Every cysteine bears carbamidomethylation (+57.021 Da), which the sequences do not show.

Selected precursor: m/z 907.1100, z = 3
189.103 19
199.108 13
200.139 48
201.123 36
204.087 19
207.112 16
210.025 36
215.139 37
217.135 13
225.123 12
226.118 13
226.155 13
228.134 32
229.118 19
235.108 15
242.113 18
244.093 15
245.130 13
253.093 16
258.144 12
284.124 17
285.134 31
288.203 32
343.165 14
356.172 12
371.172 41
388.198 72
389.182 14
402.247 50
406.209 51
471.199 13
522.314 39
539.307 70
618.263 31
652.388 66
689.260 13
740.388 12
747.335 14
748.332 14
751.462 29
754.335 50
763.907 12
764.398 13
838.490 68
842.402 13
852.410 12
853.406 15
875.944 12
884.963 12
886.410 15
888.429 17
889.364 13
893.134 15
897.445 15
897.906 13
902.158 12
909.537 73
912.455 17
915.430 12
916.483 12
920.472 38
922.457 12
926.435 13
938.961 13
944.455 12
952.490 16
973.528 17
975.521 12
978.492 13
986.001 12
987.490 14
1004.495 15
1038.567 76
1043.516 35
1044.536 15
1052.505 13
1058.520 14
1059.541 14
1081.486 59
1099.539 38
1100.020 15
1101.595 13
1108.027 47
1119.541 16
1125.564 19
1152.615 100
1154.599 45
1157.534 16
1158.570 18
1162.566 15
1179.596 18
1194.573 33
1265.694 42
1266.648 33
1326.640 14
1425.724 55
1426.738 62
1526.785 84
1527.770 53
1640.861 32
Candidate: [+43.0058]-FSKVEDMAELTCLNEASVLHNLR
Match confidence: 75%
Lower-ranked matches: FSK[+43.0058]VEDMAELTCLNEASVLHNLR (20%)
Protein: Myosin-11 (MYH11, P35749) | Precursor neutral mass: 2718.308 Da
Annotated peaks under the best match: int(ASV) 258.144, y2 288.203, b3-18 388.198, b3-17 389.182, y3 402.247, b3 406.209, y4 539.307, y5 652.388, y6 751.462, y7 838.490, y15-18^2+ 875.944, y15^2+ 884.963, y8 909.537, y16^2+ 920.472, y17^2+ 986.001, y9 1038.567, y18^2+ 1043.516, y19^2+ 1108.027, y10 1152.615, y11 1265.694, y12 1425.724, y12 isotope 1426.738, y13 1526.785

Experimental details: The sample originates from Homo sapiens. The sample: material: saphenous vein tissue; clinical group: normal saphenous vein; extract: 4 M guanidine hydrochloride extract. The protein sample was treated with trypsin for digestion. The experiment used HCD for fragmentation.